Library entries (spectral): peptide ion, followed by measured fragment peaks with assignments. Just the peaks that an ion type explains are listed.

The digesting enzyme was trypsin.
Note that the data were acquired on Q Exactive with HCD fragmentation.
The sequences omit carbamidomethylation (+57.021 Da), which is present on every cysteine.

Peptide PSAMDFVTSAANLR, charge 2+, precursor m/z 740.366
    104.05 12.73% <Imm-M>
    120.08 73.24% <Imm-F>
    157.10 26.07% <a2>
    167.08 32.35% <b2-H2O>
    173.13 13.65% <internal VT-CO>
    175.12 36.04% <y1>
    185.09 34.81% <b2>
    201.12 16.32% <internal VT>
    228.13 11.94% <a3>
    238.12 39.21% <b3-H2O>
    256.13 59.57% <b3>
    318.11 10.94% <internal AMD>
    359.18 11.74% <a4>
    387.17 13.07% <b4>
    502.20 41.04% <b5>
    544.32 11.73% <y5>
    631.36 32.64% <y6>
    649.27 14.94% <b6>
    732.40 100.00% <y7>
    831.47 71.19% <y8>
    978.54 72.51% <y9>
    1093.57 76.32% <y10>
    1224.60 44.17% <y11>
    1295.65 32.37% <y12>
    1382.68 39.48% <y13>
Certainty: 99%

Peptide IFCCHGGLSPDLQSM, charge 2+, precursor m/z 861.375
    101.07 37.38% <Imm-Q>
    110.07 33.24% <Imm-H>
    120.08 45.81% <Imm-F>
    150.06 55.64% <y1>
    233.17 18.31% <a2>
    237.09 49.41% <y2>
    261.16 17.37% <b2>
    326.17 31.76% <internal PDL>
    347.14 41.64% <y3-H2O>
    541.27 13.80% <internal PDLQS>
    622.77 44.46% <b11 2+>
    690.31 16.26% <y6>
    832.33 17.59% <b7>
    945.41 67.25% <b8>
    1014.43 70.20% <b9-H2O>
    1032.44 100.00% <b9>
    1226.52 12.03% <b11-H2O>
    1244.52 90.25% <b11>
    1357.60 51.72% <b12>
    1485.68 14.01% <b13>
Certainty: 99%